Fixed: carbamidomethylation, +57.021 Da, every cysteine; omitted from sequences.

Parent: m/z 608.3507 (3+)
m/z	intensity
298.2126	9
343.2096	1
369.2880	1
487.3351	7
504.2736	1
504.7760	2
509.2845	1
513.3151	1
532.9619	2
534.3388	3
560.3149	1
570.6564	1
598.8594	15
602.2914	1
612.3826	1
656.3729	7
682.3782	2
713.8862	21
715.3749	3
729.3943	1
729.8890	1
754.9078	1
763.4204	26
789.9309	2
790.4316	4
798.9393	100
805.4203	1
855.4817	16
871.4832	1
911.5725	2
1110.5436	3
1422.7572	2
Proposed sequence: LLAVDDERPVLDAIKR (0.99)
PTMs: none | Elemental formula: C80H139N23O25 | Calculated mass: 1822.0312 Da | Error: -0.5 ppm | Explained intensity: 90% | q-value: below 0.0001 | Organism: Myxococcus xanthus
Fragment ions:
298.2126: b3+
487.3351: y4+
509.2845: y13+++
532.9619: y14+++
534.3388: y9++
570.6564: y15+++
598.8594: y10++
656.3729: y11++
713.8862: y12++
754.9078: y13-NH3++
763.4204: y13++
789.9309: y14-H2O++
790.4316: y14-NH3++
798.9393: y14++
855.4817: y15++
911.5725: y8+

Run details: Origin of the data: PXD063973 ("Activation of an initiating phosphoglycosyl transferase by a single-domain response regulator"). In terms of species, the sample is from Myxococcus xanthus DK 1622. Recorded for this sample: strain: DK1622 background; material: cells. The digest was prepared with trypsin. Instrument: Orbitrap Exploris 480 (fragmentation by HCD).